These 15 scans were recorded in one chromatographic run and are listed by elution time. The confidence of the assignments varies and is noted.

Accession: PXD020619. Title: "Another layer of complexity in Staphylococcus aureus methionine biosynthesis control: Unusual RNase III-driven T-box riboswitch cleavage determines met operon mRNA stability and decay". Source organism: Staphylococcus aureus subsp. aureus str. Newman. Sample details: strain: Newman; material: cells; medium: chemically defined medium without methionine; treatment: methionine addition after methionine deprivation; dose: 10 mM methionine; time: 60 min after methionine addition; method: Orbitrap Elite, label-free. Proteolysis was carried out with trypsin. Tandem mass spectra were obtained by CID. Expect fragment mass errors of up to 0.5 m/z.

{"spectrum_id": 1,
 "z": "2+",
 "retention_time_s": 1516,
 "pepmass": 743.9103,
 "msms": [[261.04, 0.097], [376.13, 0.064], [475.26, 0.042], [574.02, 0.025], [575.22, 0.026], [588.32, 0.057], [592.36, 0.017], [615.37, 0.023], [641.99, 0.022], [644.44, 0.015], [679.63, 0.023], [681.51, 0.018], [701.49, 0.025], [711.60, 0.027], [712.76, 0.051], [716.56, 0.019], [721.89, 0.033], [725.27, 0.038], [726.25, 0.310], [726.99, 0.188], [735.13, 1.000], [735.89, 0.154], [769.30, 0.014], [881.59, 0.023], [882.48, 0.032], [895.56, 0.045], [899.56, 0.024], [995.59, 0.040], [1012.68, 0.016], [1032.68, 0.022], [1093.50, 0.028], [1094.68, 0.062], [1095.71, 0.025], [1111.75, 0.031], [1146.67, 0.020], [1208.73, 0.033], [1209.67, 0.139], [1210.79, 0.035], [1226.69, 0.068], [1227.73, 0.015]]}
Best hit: no confident match

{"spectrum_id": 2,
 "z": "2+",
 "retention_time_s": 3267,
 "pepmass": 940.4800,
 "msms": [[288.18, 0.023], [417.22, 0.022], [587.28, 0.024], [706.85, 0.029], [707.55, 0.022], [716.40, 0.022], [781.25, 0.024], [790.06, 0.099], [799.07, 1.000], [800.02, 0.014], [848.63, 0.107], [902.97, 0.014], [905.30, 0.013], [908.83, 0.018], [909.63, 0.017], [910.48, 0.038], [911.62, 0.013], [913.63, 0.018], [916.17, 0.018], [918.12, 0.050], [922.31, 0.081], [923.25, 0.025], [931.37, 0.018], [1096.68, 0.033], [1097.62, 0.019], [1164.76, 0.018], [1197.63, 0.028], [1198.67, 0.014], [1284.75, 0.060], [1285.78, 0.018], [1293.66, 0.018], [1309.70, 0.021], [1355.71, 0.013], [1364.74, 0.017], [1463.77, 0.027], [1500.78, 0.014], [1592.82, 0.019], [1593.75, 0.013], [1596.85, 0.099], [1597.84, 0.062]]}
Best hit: ALVPSGASTGEH[Carbamidomethyl]EAVELR - fairly confident
Labelled peaks:
288.18 y2
417.22 y3
587.28 y5
706.85 y13^2
716.40 y6
790.06 y15-H2O^2
799.07 y15^2
848.63 y16^2
910.48 y7
911.62 y7 isotope
1096.68 y9
1097.62 y9 isotope
1197.63 y10
1198.67 y10 isotope
1284.75 y11
1285.78 y11 isotope
1293.66 b13
1364.74 b14
1463.77 b15
1592.82 b16
1593.75 b16 isotope
1596.85 y15
1597.84 y15 isotope

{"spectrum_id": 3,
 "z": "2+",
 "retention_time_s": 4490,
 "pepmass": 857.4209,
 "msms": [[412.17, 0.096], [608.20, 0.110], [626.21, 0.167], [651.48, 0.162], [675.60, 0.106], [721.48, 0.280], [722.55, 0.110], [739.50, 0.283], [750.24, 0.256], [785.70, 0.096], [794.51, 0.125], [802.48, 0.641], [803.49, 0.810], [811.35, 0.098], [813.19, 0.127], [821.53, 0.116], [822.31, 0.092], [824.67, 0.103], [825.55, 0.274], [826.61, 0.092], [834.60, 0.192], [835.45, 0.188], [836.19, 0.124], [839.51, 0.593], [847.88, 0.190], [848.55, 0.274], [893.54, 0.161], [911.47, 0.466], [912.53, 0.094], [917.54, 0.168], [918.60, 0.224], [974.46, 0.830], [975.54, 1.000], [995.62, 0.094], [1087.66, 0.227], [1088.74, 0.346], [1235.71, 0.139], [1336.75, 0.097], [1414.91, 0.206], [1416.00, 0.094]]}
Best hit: ITYTM[Oxidation]IGDPSQ[Deamidated]TITR - fairly confident
Labelled peaks:
721.48 b6-H2O
722.55 b6-H2O isotope
739.50 b6
803.49 y7
848.55 precursor-H2O^2
893.54 b8-H2O
911.47 b8
912.53 b8 isotope
918.60 y8
975.54 y9
1088.74 y10
1235.71 y11
1336.75 y12

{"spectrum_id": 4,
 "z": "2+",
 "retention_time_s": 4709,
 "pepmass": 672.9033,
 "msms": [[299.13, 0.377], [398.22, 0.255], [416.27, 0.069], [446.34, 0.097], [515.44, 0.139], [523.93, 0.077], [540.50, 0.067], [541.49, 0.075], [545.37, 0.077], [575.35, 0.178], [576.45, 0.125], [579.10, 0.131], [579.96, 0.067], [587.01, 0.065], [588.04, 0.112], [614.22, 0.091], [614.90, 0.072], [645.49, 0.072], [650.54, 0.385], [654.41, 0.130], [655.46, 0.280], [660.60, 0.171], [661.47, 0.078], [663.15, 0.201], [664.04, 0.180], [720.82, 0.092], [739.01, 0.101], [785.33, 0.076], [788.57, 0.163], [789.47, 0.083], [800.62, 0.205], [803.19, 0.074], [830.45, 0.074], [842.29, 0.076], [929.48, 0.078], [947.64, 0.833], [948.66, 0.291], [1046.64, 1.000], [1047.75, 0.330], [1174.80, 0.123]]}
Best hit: [Carbamidomethyl]-IQVFEGVVIKR - fairly confident
Labelled peaks:
299.13 b2
398.22 b3
416.27 y3
515.44 y4
523.93 y9^2
545.37 b4
579.10 y10-H2O^2
588.04 y10^2
654.41 y6-NH3
800.62 y7
830.45 b7
947.64 y8
948.66 y8 isotope
1046.64 y9
1047.75 y9 isotope
1174.80 y10

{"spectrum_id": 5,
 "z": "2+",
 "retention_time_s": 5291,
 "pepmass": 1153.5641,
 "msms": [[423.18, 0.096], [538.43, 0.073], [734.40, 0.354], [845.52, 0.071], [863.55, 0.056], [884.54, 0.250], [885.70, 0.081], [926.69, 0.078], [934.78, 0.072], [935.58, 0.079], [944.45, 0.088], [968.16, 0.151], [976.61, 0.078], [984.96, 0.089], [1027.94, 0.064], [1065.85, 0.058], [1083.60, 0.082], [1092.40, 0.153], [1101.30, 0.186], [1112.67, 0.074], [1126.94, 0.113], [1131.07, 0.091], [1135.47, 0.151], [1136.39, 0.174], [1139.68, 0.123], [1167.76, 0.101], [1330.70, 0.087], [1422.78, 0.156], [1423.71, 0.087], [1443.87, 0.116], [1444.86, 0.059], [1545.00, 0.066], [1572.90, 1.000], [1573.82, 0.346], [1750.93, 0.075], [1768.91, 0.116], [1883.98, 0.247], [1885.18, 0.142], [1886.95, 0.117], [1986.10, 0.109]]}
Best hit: [Carbamidomethyl]-GQEALTARPGEYLEPVDFEK - doubtful
Labelled peaks:
423.18 y3
734.40 y6
845.52 y7-H2O
863.55 y7
884.54 b8
885.70 b8 isotope
968.16 y17^2
976.61 y8
1139.68 y9
1167.76 b11
1330.70 b12
1422.78 y12
1423.71 y12 isotope
1443.87 b13
1444.86 b13 isotope
1572.90 b14
1573.82 b14 isotope
1768.91 b16
1883.98 b17
1885.18 b17 isotope

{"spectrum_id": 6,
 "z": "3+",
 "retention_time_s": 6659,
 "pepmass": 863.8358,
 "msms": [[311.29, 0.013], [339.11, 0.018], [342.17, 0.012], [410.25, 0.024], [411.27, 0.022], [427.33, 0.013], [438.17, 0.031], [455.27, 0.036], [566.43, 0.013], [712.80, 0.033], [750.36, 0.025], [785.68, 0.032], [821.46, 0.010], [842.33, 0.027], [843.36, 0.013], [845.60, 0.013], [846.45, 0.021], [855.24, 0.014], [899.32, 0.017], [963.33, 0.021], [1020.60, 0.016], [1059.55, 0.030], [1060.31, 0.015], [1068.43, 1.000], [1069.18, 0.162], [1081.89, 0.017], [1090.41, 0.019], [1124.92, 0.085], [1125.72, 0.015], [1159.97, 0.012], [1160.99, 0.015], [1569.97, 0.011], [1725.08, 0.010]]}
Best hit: unassigned

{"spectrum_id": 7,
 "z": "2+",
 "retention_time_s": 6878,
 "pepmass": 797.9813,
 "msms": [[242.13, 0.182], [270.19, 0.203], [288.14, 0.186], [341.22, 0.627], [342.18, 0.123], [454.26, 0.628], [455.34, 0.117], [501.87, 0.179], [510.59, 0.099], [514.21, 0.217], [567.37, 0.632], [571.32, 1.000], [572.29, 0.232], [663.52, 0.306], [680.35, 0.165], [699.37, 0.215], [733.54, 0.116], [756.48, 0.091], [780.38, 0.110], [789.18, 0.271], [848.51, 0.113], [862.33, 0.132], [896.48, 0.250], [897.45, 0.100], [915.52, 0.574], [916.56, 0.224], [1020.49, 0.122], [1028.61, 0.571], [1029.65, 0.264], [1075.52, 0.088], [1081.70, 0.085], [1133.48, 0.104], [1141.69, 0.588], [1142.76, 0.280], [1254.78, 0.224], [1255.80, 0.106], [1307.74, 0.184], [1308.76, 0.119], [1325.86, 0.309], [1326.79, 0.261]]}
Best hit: [Carbamidomethyl]-IVAILLDTKGPEIR - leaning
Labelled peaks:
242.13 a2
270.19 b2
288.14 y2
341.22 b3
454.26 b4
455.34 b4 isotope
514.21 y4
567.37 b5
571.32 y5
572.29 y5 isotope
663.52 y12^2
680.35 b6
699.37 y6
789.18 precursor-H2O^2
896.48 b8
915.52 y8
916.56 y8 isotope
1028.61 y9
1029.65 y9 isotope
1081.70 b10
1141.69 y10
1142.76 y10 isotope
1254.78 y11
1255.80 y11 isotope
1307.74 b12
1325.86 y12
1326.79 y12 isotope

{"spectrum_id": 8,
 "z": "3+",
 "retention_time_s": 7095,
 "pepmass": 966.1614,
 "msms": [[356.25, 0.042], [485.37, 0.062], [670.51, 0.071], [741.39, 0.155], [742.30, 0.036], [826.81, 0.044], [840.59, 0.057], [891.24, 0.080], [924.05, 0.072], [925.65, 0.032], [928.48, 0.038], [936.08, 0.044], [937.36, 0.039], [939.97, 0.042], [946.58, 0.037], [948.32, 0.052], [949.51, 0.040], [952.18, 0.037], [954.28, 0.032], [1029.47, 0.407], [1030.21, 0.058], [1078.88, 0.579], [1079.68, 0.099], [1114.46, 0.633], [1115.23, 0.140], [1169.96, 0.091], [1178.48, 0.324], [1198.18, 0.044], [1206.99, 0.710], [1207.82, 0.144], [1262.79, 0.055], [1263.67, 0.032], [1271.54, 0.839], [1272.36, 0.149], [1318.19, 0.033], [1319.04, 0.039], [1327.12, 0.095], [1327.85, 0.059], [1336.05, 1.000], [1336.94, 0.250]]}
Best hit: [Delta:H(2)C(2)]-SLEEGQAVEFEVVEGDRGPQAANVVKL - tentative
Labelled peaks:
356.25 b3
485.37 b4
670.51 b6
741.39 b7
742.30 b7 isotope
826.81 y16^2
840.59 b8
891.24 y17^2 or y25^3
1029.47 y19^2
1078.88 y20^2
1114.46 y21^2
1178.48 y22^2
1206.99 y23^2
1271.54 y24^2
1327.12 y25-H2O^2 or y25-NH3^2
1336.05 y25^2

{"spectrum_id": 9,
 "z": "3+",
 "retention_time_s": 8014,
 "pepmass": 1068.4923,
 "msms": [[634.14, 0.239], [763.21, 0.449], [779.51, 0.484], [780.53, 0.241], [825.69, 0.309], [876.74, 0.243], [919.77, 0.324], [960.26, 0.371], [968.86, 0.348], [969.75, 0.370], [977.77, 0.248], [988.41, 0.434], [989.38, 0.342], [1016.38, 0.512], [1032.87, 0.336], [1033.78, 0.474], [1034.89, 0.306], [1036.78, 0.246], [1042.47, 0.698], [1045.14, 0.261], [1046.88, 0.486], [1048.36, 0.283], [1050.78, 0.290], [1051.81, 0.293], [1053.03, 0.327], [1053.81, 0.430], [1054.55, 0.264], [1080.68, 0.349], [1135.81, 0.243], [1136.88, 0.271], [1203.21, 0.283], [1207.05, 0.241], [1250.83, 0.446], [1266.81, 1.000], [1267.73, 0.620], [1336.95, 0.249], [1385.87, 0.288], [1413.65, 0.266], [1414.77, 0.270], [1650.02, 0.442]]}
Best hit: NLGIHVASPVFDGAN[Deamidated]DDDVW[Oxidation]STIEEAGMAR - leaning; else NLGIHVASPVFDGAN[Deamidated]DDDVWSTIEEAGM[Oxidation]AR - doubtful
Labelled peaks (first sequence):
763.21 y7
876.74 y8
919.77 b18^2
969.75 b19^2
977.77 y18^2
988.41 b10
989.38 b10 isotope
1135.81 b11
1266.81 y11
1267.73 y11 isotope
1385.87 b26^2

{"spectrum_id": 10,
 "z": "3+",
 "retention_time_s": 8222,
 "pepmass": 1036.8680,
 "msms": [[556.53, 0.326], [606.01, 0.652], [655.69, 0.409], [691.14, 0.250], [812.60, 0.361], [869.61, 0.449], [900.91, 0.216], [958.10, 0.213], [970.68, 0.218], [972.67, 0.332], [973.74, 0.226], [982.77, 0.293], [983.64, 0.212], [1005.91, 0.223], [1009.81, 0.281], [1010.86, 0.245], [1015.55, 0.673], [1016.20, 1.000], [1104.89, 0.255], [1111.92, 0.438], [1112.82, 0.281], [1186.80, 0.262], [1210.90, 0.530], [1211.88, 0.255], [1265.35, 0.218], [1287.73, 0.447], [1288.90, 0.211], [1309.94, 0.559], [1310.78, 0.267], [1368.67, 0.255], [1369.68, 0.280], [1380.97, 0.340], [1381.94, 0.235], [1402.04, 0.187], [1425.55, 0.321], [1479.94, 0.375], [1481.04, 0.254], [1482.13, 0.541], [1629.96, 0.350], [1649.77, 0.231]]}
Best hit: [Carbamidomethyl]-RIQEVEGLEVVAVNDLTDDDM[Oxidation]LAHLLK - leaning
Labelled peaks:
556.53 b9^2 or a4
606.01 b10^2
655.69 b11^2
691.14 b12^2
812.60 b6
869.61 b7
900.91 y16^2
982.77 b8
983.64 b8 isotope
1111.92 b9 or y20-H2O^2
1186.80 y10
1210.90 b10
1211.88 b10 isotope
1287.73 y11
1288.90 y11 isotope
1309.94 b11
1310.78 b11 isotope
1368.67 b24^2
1380.97 b12
1381.94 b12 isotope
1425.55 b25^2
1479.94 b13
1481.04 b13 isotope
1482.13 b26^2
1629.96 y14

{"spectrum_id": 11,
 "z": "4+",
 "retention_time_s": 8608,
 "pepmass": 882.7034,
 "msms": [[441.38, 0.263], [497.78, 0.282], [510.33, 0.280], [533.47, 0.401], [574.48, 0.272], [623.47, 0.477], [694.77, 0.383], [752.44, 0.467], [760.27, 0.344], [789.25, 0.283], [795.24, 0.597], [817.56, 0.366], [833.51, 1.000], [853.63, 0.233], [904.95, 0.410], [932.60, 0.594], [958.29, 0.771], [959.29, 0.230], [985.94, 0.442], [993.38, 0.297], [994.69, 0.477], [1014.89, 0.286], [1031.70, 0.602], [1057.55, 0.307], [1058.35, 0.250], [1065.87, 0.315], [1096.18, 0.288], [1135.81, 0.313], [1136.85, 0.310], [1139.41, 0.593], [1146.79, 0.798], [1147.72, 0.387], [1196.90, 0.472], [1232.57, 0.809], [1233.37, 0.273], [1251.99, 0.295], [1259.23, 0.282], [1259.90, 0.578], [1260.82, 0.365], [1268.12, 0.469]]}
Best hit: M[Oxidation]IAPVLE[Dehydrated]ELAADYEGKADILKLDVDENPSTAAK - tentative; else M[Oxidation]IAPVLEE[Dehydrated]LAADYEGKADILKLDVDENPSTAAK - doubtful
Labelled peaks (first sequence):
441.38 b8^2
510.33 b5-H2O
574.48 y6
694.77 y13^2
752.44 b7
795.24 b22^3
817.56 y8
833.51 b23^3
853.63 a8
904.95 b25^3
932.60 y9
958.29 b18^2
985.94 b27^3
993.38 y19^2
994.69 b9
1014.89 b19^2
1031.70 y10
1057.55 y20^2
1065.87 b10
1139.41 y21^2
1146.79 y11
1147.72 y11 isotope
1196.90 y22^2
1232.57 y23^2
1251.99 b12
1259.90 y12
1260.82 y12 isotope
1268.12 y24^2

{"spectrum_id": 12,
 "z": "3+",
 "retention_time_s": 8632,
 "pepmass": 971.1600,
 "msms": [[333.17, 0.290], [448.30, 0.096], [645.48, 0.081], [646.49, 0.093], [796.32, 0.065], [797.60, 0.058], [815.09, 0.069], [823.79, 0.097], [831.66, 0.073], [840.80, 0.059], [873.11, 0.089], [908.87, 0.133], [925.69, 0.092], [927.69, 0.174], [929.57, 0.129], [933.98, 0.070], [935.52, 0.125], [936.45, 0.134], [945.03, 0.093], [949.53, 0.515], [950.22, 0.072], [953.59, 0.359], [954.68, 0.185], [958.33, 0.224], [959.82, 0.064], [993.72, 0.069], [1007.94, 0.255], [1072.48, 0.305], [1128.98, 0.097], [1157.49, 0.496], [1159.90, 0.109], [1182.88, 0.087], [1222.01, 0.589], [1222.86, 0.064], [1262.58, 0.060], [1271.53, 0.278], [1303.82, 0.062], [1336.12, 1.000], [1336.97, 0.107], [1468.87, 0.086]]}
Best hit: IQEVEGLEVVAVNDLTDDDM[Oxidation]LAH[Oxidation]LLK - doubtful
Labelled peaks:
823.79 y14^2
873.11 y15^2
908.87 y16^2
927.69 y25-H2O^3
958.33 y17^2
1007.94 y18^2
1072.48 y19^2
1128.98 y20^2
1157.49 y21^2
1222.01 y22^2
1271.53 y23^2
1303.82 y11
1336.12 y24^2

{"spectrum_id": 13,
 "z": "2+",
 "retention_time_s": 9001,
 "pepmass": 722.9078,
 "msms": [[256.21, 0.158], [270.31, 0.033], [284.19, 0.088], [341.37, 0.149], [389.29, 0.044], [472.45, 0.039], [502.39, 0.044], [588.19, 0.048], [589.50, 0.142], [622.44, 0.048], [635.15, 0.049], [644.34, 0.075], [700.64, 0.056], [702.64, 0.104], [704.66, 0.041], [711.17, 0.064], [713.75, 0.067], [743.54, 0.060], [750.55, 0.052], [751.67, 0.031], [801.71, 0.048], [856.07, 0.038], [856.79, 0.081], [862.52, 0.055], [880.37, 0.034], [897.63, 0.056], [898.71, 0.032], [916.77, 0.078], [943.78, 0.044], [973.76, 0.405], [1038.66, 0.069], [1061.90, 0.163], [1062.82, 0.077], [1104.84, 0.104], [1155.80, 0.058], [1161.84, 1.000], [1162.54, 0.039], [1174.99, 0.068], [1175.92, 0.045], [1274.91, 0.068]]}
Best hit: [Carbamidomethyl]-ILGMGDVLSLIEK - fairly confident
Labelled peaks:
284.19 b2
341.37 b3
389.29 y3
472.45 b4
502.39 y4
589.50 y5
702.64 y6
743.54 b7
801.71 y7
856.79 b8
916.77 y8
943.78 b9
973.76 y9
1038.66 b10-H2O
1104.84 y10
1161.84 y11
1274.91 y12

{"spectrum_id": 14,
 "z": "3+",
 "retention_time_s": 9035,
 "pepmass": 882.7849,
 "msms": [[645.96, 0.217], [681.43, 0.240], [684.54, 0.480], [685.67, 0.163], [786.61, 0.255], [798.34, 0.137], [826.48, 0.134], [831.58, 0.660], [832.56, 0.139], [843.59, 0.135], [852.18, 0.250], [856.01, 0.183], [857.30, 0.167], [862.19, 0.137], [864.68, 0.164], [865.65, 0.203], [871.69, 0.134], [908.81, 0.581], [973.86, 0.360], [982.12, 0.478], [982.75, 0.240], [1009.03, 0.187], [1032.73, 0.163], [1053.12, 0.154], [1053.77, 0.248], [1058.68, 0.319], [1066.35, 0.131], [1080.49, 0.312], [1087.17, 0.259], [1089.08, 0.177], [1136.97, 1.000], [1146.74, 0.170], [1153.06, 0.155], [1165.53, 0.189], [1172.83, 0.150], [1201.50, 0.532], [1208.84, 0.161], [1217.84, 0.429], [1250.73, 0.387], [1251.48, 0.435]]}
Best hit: [Carbamidomethyl]-SGRDALEVFEEAINNIM[Oxidation]PVLEVK - tentative; else SGRDALE[Carbamidomethyl]VFEEAINNIM[Oxidation]PVLEVK - doubtful; else SGRD[Carbamidomethyl]ALEVFEEAINNIM[Oxidation]PVLEVK - doubtful
Labelled peaks (first sequence):
645.96 b11^2
681.43 b12^2
684.54 y6
685.67 y6 isotope
831.58 y7
832.56 y7 isotope
852.18 b15^2
908.81 b16^2
982.12 b17^2
1032.73 b9
1058.68 y9
1080.49 b19^2
1136.97 b20^2
1172.83 y10
1201.50 b21^2
1250.73 b22^2

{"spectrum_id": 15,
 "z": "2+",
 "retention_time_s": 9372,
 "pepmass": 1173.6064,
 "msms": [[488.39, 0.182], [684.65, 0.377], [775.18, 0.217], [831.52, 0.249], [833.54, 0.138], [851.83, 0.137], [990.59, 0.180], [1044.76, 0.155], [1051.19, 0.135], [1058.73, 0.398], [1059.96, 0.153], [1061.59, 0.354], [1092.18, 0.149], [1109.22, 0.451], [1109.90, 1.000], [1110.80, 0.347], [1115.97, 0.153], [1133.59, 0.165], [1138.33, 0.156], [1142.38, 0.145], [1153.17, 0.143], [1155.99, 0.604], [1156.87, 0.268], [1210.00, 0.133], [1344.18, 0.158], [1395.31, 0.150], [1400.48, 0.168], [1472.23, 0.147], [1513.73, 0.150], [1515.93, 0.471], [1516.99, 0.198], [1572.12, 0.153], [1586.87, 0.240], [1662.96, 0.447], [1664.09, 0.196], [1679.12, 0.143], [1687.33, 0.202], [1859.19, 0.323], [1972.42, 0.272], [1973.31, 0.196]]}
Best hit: [Carbamidomethyl]-DALEVFEEAINNIM[Oxidation]PVLEVK - doubtful
Labelled peaks:
488.39 y4
684.65 y6
831.52 y7
833.54 a7
990.59 b8
1058.73 y9
1061.59 b9
1515.93 b13
1516.99 b13 isotope
1662.96 b14
1664.09 b14 isotope
1859.19 b16